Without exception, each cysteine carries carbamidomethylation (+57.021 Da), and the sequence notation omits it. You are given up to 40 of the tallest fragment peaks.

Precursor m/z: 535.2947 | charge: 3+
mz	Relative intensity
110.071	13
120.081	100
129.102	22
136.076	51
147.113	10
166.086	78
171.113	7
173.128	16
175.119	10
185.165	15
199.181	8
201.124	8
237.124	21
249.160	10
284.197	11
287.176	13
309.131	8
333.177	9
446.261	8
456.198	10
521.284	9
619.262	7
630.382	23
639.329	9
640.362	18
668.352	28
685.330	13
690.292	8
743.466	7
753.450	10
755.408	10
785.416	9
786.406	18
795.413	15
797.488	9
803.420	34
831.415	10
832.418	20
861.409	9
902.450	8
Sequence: GKPTNSEFIALIADK
Match probability: 0.90
Competing matches: nothing close
Modified residues: none | Elemental formula: C72H118N18O23 | Calculated monoisotopic mass: 1602.8617 Da | Mass error: +0.3 ppm | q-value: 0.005 | Observed mass: 1602.862 Da | Stretches of unproven order: G1-F8, A10-L11, A13-D14
Fragment matches:
120.081 → imm F
630.382 → y6
129.102 → y1-18
147.113 → y1
861.409 → b8
333.177 → y3
446.261 → y4
743.466 → y7

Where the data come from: Protein digestion was performed with trypsin. The peptides were measured on Orbitrap Exploris 480.